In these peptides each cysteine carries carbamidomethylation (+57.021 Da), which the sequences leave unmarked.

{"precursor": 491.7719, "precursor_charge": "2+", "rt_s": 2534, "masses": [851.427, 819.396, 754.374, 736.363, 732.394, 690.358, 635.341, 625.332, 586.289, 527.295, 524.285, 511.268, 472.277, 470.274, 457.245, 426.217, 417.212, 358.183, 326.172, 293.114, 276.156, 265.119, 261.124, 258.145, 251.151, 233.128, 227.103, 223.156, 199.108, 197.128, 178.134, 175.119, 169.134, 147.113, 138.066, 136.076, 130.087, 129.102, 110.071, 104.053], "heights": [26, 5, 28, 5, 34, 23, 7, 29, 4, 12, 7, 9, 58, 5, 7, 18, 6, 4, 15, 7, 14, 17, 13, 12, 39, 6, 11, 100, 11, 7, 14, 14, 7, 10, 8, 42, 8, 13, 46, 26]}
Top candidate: HIPYPVEK
ID confidence: 99%
Runners-up: -
Formula: C47H71N11O12
Monoisotopic mass: 981.5284 Da
Precursor error: +0.9 ppm
Share of listed intensity explained: 62%
Bonds covered: 5 of 7
Neutral mass: 981.529 Da
Explained peaks: y1 at 147.11, y2 at 276.16, y4 at 472.28, y5 at 635.34, y6 at 732.39, b2 at 251.15, b4 at 511.27, y1-H2O at 129.10, y1-NH3 at 130.09, y2-H2O at 258.15, a2 at 223.16, int(PV-CO) at 169.13, int(PV) at 197.13, int(PY-CO) at 233.13, int(PY) at 261.12, int(PVE) at 326.17, int(PYPV) at 457.25, int(PYPVE) at 586.29, Imm-H at 110.07, Imm-Y at 136.08

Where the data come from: Derived from Bombyx mori. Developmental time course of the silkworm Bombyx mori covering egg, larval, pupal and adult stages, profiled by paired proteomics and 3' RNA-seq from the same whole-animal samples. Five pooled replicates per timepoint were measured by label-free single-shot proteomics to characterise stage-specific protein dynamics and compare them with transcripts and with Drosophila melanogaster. Conditions of this sample: material: whole animal; time: pupa, day 3 post-pupation; stage: pupa. For digestion, trypsin was used. Data were collected with HCD fragmentation on Orbitrap Exploris 480.